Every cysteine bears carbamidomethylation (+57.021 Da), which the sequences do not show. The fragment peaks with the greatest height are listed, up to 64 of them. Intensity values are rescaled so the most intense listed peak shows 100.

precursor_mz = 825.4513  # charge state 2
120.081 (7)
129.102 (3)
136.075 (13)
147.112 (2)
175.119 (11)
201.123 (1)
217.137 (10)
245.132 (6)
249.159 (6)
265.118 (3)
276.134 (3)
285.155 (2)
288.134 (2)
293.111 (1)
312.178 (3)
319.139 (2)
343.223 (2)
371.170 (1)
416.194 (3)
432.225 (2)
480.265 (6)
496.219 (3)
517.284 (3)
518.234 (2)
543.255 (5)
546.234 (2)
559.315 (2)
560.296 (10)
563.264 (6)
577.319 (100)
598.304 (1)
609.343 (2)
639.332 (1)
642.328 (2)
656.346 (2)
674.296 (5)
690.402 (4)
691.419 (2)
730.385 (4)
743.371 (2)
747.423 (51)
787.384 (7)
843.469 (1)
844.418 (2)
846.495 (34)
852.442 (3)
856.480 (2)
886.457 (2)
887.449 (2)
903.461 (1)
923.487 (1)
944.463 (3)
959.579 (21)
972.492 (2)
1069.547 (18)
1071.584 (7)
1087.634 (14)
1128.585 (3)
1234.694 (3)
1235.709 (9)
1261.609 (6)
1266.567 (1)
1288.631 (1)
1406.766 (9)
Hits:
* MLGNFQLVGIPPAHR, probability 0.99
Error: +0.5 ppm
Matched intensity: 71%
Backbone bonds with an ion: 11 of 14
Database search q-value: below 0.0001
Species: Sordaria macrospora
Order taken from the database: M1-L2, G3-N4, P12-A13
Fragment ions: 120.081 -> Imm-F, 175.119 -> y1, 217.137 -> a2, 245.132 -> b2, 276.134 -> FQ internal, 285.155 -> LGN internal, 312.178 -> y2, 319.139 -> GNF internal, 416.194 -> b4, 432.225 -> LGNF internal, 480.265 -> y4, 546.234 -> b5-NH3, 560.296 -> y5-NH3, 563.264 -> b5, 577.319 -> y5, 609.343 -> y11-NH3++, 674.296 -> b6-NH3, 690.402 -> y6, 747.423 -> y7, 787.384 -> b7-NH3, 846.495 -> y8, 886.457 -> b8-NH3, 903.461 -> b8, 959.579 -> y9, 1087.634 -> y10, 1234.694 -> y11

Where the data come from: The biological material was derived from Sordaria macrospora. Sample details: strain: R19027 (wild type); genotype: wild type; genome: PRJNA391581; material: mycelium; time: 7 days; medium: BMM liquid medium; method: trypsin digestion, pH 8. The digest was prepared with trypsin.